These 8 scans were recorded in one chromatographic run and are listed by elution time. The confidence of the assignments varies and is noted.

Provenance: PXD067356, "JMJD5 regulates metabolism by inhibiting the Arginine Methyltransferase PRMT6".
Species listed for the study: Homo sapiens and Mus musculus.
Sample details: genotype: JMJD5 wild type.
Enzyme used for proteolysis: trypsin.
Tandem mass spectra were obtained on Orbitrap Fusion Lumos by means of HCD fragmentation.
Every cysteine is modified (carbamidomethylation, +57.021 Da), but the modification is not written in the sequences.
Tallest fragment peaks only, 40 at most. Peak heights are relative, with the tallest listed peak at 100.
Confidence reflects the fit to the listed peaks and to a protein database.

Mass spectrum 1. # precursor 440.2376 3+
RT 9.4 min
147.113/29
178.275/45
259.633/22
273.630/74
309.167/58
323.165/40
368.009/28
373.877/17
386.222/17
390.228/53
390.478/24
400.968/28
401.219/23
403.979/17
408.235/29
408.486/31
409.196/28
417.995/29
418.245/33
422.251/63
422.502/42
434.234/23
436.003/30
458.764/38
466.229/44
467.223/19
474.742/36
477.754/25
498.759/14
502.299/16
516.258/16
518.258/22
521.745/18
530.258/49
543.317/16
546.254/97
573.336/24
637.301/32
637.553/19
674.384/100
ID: HRDHVTANQLK
ID confidence: 99%
Calculated mass: 1317.6902 Da | Bonds covered: 8 of 10 | Stretches of unproven order: H1-D3
Peak identities: 147.113 -> y1, 502.299 -> y4, 573.336 -> y5, 674.384 -> y6, 409.196 -> b3, 546.254 -> b4, 273.630 -> b4^2, 323.165 -> b5^2, 466.229 -> b8^2, 530.258 -> b9^2, 521.745 -> b9-17^2, 518.258 -> a4, 434.234 -> prec-18^3

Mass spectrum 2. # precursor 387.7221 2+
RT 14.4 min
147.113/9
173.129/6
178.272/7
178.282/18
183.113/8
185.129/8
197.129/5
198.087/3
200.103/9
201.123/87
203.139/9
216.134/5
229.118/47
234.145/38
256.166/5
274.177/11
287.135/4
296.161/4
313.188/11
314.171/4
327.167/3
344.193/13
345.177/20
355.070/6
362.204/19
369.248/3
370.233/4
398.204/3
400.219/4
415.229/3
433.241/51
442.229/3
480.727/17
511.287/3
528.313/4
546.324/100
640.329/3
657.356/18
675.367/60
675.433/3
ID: VELAQSK
ID confidence: 99%
Calculated mass: 773.4283 Da | Bonds covered: 6 of 6 | From protein: Zinc finger protein 638 (ZNF638, Q14966) | Stretches of unproven order: none
Peak identities: 147.113 -> y1, 234.145 -> y2, 362.204 -> y3, 433.241 -> y4, 546.324 -> y5, 675.367 -> y6, 229.118 -> b2, 216.134 -> y2-18, 344.193 -> y3-18, 345.177 -> y3-17, 415.229 -> y4-18, 528.313 -> y5-18, 657.356 -> y6-18, 201.123 -> a2, 185.129 -> internal LA, 200.103 -> internal AQ, 287.135 -> internal AQS, 296.161 -> internal ELA-18, 313.188 -> internal LAQ, 314.171 -> internal ELA, 400.219 -> internal LAQS, 442.229 -> internal ELAQ

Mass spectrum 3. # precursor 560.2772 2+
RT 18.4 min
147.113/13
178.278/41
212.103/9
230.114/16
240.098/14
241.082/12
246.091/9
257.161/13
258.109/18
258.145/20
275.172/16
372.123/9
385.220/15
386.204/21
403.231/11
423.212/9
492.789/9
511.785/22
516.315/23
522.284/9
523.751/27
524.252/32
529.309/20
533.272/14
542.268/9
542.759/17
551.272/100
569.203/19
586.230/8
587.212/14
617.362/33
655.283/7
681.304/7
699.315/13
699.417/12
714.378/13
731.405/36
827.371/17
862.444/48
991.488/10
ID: QEMNTLQQK
ID confidence: 99%
Calculated mass: 1118.5390 Da | Bonds covered: 8 of 8 | Stretches of unproven order: none
Peak identities: 147.113 -> y1, 275.172 -> y2, 403.231 -> y3, 516.315 -> y4, 617.362 -> y5, 731.405 -> y6, 862.444 -> y7, 991.488 -> y8, 258.109 -> b2, 257.161 -> y2-18, 258.145 -> y2-17, 385.220 -> y3-18, 386.204 -> y3-17, 714.378 -> y6-17, 423.212 -> y7-17^2, 240.098 -> b2-18, 241.082 -> b2-17, 372.123 -> b3-17, 586.230 -> b5-18, 587.212 -> b5-17, 699.315 -> b6-18, 827.371 -> b7-18, 230.114 -> a2, 551.272 -> prec-18^2, 246.091 -> internal MN

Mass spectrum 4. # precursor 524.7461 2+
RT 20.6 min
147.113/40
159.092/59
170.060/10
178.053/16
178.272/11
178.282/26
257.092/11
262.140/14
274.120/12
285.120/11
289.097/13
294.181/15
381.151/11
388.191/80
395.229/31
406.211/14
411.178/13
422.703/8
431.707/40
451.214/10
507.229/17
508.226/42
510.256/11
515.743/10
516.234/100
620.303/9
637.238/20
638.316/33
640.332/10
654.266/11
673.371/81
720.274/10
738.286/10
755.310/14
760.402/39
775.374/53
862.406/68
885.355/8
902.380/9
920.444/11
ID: WSHQDTFK
ID confidence: 99%
Calculated mass: 1047.4774 Da | Bonds covered: 7 of 7 | From protein: DNA polymerase kappa (POLK, Q9UBT6) | Stretches of unproven order: none
Peak identities: 147.113 -> y1, 294.181 -> y2, 395.229 -> y3, 510.256 -> y4, 638.316 -> y5, 775.374 -> y6, 388.191 -> y6^2, 862.406 -> y7, 431.707 -> y7^2, 274.120 -> b2, 411.178 -> b3, 654.266 -> b5, 755.310 -> b6, 902.380 -> b7, 620.303 -> y5-18, 422.703 -> y7-18^2, 637.238 -> b5-17, 738.286 -> b6-17, 885.355 -> b7-17, 515.743 -> prec-18^2, 516.234 -> prec-17^2, 381.151 -> internal HQD, 159.092 -> W immonium

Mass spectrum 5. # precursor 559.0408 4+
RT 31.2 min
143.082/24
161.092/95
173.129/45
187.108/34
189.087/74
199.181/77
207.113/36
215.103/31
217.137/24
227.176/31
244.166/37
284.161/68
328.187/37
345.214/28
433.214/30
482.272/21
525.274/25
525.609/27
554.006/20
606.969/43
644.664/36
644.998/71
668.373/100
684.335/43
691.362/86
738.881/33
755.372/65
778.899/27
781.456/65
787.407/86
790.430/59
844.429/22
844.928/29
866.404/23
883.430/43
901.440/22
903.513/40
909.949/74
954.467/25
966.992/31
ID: TSLIMNPHASTNGQLSVHTPK
ID confidence: 99%
Calculated mass: 2232.1321 Da | Bonds covered: 11 of 20 | From protein: Forkhead box protein P1 (FOXP1, Q9H334) | Stretches of unproven order: T1-S2, H8-Q14, S16-V17, P20-K21
Peak identities: 244.166 -> y2, 345.214 -> y3, 482.272 -> y4, 668.373 -> y6, 781.456 -> y7, 738.881 -> y14^2, 787.407 -> y15^2, 525.274 -> y15^3, 844.429 -> y16^2, 909.949 -> y17^2, 606.969 -> y17^3, 644.664 -> y18^3, 189.087 -> b2, 328.187 -> y3-17, 778.899 -> y15-17^2, 901.440 -> y17-17^2, 284.161 -> b3-18, 161.092 -> a2, 187.108 -> internal SV, 199.181 -> internal LI-28, 227.176 -> internal LI, 525.609 -> y15^3+i, 644.998 -> y18^3+i, 844.928 -> y16^2+i
Likely also present: YAQAGFEGFK/2 at m/z 559.27, with 684.335 -> y6, 755.372 -> y7, 883.430 -> y8, 954.467 -> y9

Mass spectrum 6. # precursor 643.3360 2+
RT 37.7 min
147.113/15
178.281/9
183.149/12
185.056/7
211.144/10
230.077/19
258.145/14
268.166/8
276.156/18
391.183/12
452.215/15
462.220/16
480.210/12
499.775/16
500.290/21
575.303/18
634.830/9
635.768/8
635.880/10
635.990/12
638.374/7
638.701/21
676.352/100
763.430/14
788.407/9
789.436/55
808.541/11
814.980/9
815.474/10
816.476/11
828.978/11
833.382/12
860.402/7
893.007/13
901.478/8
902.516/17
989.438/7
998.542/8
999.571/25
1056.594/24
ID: DNGPLITLADEK
ID confidence: 99%
Calculated mass: 1284.6561 Da | Bonds covered: 10 of 11 | Stretches of unproven order: D1-N2
Peak identities: 147.113 -> y1, 276.156 -> y2, 391.183 -> y3, 462.220 -> y4, 575.303 -> y5, 676.352 -> y6, 789.436 -> y7, 902.516 -> y8, 999.571 -> y9, 500.290 -> y9^2, 1056.594 -> y10, 230.077 -> b2, 258.145 -> y2-18, 480.210 -> b5-17, 183.149 -> internal PL-28, 211.144 -> internal PL, 268.166 -> internal GPL

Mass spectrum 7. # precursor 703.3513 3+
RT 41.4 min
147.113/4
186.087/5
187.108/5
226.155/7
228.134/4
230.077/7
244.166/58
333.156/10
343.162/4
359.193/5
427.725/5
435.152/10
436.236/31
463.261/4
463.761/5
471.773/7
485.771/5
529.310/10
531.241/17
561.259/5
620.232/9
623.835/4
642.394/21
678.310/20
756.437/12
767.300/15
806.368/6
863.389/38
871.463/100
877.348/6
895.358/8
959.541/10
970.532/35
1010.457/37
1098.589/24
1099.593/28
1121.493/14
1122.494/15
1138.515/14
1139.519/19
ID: TARSLLNDVQFGQFGDDPK
ID confidence: 99%
Calculated mass: 2107.0334 Da | Bonds covered: 13 of 18 | Stretches of unproven order: T1-L5, G15-D16
Peak identities: 147.113 -> y1, 244.166 -> y2, 359.193 -> y3, 531.241 -> y5, 678.310 -> y6, 806.368 -> y7, 863.389 -> y8, 1010.457 -> y9, 1138.515 -> y10, 529.310 -> b5, 642.394 -> b6, 756.437 -> b7, 871.463 -> b8, 436.236 -> b8^2, 970.532 -> b9, 485.771 -> b9^2, 1098.589 -> b10, 226.155 -> y2-18, 1121.493 -> y10-17, 427.725 -> b8-17^2, 186.087 -> internal GQ, 228.134 -> internal LN, 230.077 -> internal ND, 333.156 -> internal QFG, 343.162 -> internal LND, 435.152 -> internal FGDD, 1099.593 -> b10+i, 1122.494 -> y10-17+i, 1139.519 -> y10+i

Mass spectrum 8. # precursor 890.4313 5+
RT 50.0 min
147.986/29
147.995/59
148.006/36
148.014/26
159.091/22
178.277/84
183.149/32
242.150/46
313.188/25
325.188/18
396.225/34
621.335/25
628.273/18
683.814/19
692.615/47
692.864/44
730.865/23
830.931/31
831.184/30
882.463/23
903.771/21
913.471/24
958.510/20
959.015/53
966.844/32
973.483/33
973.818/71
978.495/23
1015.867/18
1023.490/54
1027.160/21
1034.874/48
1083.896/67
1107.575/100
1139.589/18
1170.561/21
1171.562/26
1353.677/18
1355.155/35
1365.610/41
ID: PVQAPQWTDFLSCPICTQTFDETIRKPISLGCGHTVCK
ID confidence: 60%
Alternatives: another sequence or form [40%]
Peak identities: 973.483 -> y25^3, 325.188 -> b3, 396.225 -> b4, 621.335 -> b6, 1023.490 -> b9, 1170.561 -> b10, 159.091 -> W immonium, 973.818 -> y25^3+i, 1171.562 -> b10+i